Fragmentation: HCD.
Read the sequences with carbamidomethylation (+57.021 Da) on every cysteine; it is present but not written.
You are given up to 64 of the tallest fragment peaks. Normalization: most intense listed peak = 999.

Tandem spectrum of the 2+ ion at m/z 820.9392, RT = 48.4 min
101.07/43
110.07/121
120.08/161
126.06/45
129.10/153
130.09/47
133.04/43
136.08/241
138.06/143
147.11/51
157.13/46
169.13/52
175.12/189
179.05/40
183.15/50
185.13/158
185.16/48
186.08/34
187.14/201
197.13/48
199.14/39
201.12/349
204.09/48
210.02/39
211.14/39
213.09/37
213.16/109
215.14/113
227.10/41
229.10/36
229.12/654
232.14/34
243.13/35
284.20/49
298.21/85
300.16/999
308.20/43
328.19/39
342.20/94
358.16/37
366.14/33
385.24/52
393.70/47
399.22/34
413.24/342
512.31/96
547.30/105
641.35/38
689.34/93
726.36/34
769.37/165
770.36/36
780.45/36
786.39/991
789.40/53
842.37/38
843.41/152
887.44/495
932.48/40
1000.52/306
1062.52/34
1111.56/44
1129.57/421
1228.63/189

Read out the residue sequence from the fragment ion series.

The precursor sits at m/z 820.9392 with charge 2+, so the neutral mass is 1639.864 Da.

y ladder from the C-terminus, baseline water + proton = 19.018:
y1 175.12: +156.10 = R
y2 232.14: +57.02 = G
y? 689.34: +457.20 = an unread stretch
y? 786.39: +97.05 = P
y? 887.44: +101.05 = T
y? 1000.52: +113.08 = L/I
y? 1129.57: +129.05 = E
y? 1228.63: +99.06 = V
End of the y ladder to MH+: 412.24 = an unread stretch

b ions: N-terminus first, starting mass one proton (1.007):
b2 229.12: +228.11 = a mass that would fit D + L/I, or E + V, or M + P
b3 300.16: +71.04 = A
b4 413.24: +113.08 = L/I
b5 512.31: +99.07 = V
b6 641.35: +129.04 = E

These singly charged ions give only part of the sequence: {228.11}ALVELTP{457.20}GR. L = Leu or Ile.

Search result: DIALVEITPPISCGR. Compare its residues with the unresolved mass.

DI weighs 228.111, for the gap of 228.11.
PISC(+57.02) weighs 457.200, for the gap of 457.20.
Its calculated mass is 1639.860 Da, and the precursor gives 1639.864.

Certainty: 99%
Interpreted peaks:
300.16  b3
786.39  y7
229.12  b2
887.44  y8
1129.57  y10
201.12  a2
413.24  b4
1000.52  y9
187.14  internal IT-CO
1228.63  y11
175.12  y1
769.37  y7-NH3
185.13  internal IA
215.14  internal IT
213.16  internal LV
512.31  b5
342.20  internal LVE
689.34  y6
298.21  internal IAL
385.24  a4
183.15  internal PI-CO
284.20  internal ALV
197.13  internal IT-H2O
185.16  internal LV-CO
393.70  y7 2+
157.13  internal IA-CO
1111.56  y10-H2O
133.04  immonium C(cam)
308.20  internal PPI
211.14  internal PI
641.35  b6
243.13  internal EI
232.14  y2